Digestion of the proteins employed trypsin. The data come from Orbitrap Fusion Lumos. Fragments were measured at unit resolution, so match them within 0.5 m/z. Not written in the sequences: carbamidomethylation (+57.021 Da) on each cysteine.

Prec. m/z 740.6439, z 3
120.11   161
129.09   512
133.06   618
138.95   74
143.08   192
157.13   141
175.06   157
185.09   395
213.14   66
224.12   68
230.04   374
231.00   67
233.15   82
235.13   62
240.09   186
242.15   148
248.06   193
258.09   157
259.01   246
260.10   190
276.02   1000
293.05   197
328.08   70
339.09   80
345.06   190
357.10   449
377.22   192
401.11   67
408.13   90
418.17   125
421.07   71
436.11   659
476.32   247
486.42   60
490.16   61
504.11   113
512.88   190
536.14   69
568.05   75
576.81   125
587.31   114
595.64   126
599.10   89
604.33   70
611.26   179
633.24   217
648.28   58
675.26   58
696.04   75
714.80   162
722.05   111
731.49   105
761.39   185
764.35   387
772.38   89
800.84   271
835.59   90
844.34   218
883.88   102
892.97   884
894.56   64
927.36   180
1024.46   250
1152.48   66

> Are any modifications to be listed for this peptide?
No, nothing to report.

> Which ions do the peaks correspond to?
  120.11 Imm-F
  133.06 a(1)
  157.13 y(1)-H2O
  175.06 y(1)
  248.06 a(2)
  258.09 y(2)-H2O or b(2)-H2O
  276.02 b(2)
  339.09 b(6)²⁺
  377.22 y(3)
  408.13 a(3)
  436.11 b(3)
  476.32 y(4)
  512.88 y(8)²⁺
  576.81 y(9)²⁺
  587.31 y(5)-NH3
  595.64 y(15)³⁺
  599.10 b(10)²⁺
  604.33 y(5)
  714.80 y(11)²⁺
  764.35 y(6)
  772.38 y(12)²⁺
  800.84 y(13)²⁺
  835.59 y(14)-H2O²⁺
  844.34 y(14)²⁺
  883.88 y(15)-H2O²⁺
  892.97 y(15)²⁺
  927.36 y(7)
  1024.46 y(8)
  1152.48 y(9)

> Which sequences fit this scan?
CDCPSGDFEKPYCQVTTR (very high, 99%)

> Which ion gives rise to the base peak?
The peak at m/z 276.02 is the ion b(2), which here means the first 2 residues (CD), charge 1+.

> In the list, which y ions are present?
y1, y3, y4, y5, y6, y7, y8, y9, y11, y12, y13, y14 and y15.

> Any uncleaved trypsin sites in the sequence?
Zero missed sites.